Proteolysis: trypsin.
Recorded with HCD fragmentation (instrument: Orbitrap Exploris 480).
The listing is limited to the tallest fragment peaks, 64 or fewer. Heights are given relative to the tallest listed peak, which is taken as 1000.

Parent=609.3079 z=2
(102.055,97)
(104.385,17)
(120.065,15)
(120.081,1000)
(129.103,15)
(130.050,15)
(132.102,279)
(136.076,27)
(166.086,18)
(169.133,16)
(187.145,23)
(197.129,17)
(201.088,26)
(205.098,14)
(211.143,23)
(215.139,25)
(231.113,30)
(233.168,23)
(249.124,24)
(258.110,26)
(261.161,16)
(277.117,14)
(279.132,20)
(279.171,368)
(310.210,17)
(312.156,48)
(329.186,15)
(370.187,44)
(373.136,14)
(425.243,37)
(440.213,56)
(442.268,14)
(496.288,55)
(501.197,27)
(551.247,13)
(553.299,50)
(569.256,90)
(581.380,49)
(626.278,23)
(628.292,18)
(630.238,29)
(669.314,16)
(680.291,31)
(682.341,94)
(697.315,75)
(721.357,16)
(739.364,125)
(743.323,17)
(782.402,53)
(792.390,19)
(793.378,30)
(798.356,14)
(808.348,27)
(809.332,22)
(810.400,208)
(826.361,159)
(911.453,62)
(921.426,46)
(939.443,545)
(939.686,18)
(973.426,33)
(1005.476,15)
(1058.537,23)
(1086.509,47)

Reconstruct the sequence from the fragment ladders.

At charge 2+, a precursor m/z of 609.3079 gives a neutral mass of 1216.601 Da.

y ions, from the C-terminus, starting at water plus a proton (19.018):
y1 132.102: +113.084 = L/I
y2 279.171: +147.069 = F
y ion 793.378: +514.207 = residues left unassigned
How far from the last y ion to MH+? 424.23 = residues left unassigned

The b ladder begins at 1.007 (a proton) and is read from the N-terminus:
b2 211.143: +210.136 = a gap that may be L/I + P (this step gives no order)
b3 310.210: +99.067 = V
b4 425.243: +115.033 = D
b5 553.299: +128.056 = Q
b6 682.341: +129.042 = E
b7 739.364: +57.023 = G
b8 810.400: +71.036 = A
b9 939.443: +129.043 = E
b10 1086.509: +147.066 = F
Difference between MH+ less water and the last b ion: 113.09 = L/I

Reading, N- to C-terminus: [210.136]VDQEGAEFL (unresolved stretches are given as masses). Mass does not tell L from I, so L stands for either.

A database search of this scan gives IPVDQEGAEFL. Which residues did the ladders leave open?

210.136: IP, 210.137 by calculation
Peptide mass: 1216.598 Da (calculated).

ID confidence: confident
Fragment annotation: 132.102 is y1 | 279.171 is y2 | 793.378 is y7 | 211.143 is b2 | 310.210 is b3 | 425.243 is b4 | 553.299 is b5 | 682.341 is b6 | 739.364 is b7 | 810.400 is b8 | 939.443 is b9 | 1086.509 is b10 | 261.161 is y2-H2O | 721.357 is b7-H2O | 792.390 is b8-H2O | 921.426 is b9-H2O | 782.402 is a8 | 911.453 is a9 | 169.133 is int(PV-CO) | 197.129 is int(PV) | 201.088 is int(AE) | 249.124 is int(EF-CO) | 258.110 is int(QE) | 277.117 is int(EF) | 312.156 is int(PVD) | 373.136 is int(DQE) | 440.213 is int(PVDQ) | 569.256 is int(PVDQE) | 626.278 is int(PVDQEG) | 102.055 is imm. E | 120.081 is imm. F